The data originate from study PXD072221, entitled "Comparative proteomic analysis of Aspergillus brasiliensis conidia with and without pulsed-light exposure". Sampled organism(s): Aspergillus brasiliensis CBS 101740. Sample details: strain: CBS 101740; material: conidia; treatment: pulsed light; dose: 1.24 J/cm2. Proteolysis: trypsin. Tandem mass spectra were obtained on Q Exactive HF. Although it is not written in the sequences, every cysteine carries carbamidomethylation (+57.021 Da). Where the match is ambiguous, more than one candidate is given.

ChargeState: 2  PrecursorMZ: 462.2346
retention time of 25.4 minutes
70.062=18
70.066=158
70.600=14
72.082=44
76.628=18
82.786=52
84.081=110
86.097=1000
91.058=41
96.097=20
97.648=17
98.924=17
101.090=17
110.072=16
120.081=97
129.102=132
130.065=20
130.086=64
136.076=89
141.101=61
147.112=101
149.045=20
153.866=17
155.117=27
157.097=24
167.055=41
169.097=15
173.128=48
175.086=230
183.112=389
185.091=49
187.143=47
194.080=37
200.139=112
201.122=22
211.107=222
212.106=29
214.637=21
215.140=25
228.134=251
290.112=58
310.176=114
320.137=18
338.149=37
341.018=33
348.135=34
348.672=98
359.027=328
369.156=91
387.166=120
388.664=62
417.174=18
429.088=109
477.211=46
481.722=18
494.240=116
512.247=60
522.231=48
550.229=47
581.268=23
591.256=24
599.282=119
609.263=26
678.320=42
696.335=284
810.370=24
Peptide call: LNPSW[Oxidation]YK
Estimated probability: 90%
Also possible: none found
Calculated monoisotopic mass: 922.4549 Da | Precursor mass error: -0.2 ppm | Explained intensity: 61% | Bonds covered: 6 of 6 | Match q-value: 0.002 | Source protein: Uncharacterized protein (ASPBRDRAFT_179032, A0A1L9UH85) | Position in protein: 94-100 | Taxon: Aspergillus brasiliensis | Neutral mass: 922.455 Da | Residues whose order the peaks leave open: none
Fragment annotation: 70.066 Imm-P | 84.081 Imm-K-NH3 | 86.097 Imm-L/I | 129.102 y1-H2O | 130.086 y1-NH3 | 136.076 Imm-Y | 147.112 y1 | 157.097 int PS-CO | 185.091 int PS | 200.139 a2 | 211.107 b2-NH3 | 228.134 b2 | 290.112 int SW[Oxidation] | 310.176 y2 | 348.672 y5++ | 369.156 int PSW[Oxidation]-H2O | 387.166 int PSW[Oxidation] | 494.240 y3-H2O | 512.247 y3 | 550.229 int PSW[Oxidation]Y | 581.268 y4-H2O | 599.282 y4 | 678.320 y5-H2O | 696.335 y5 | 810.370 y6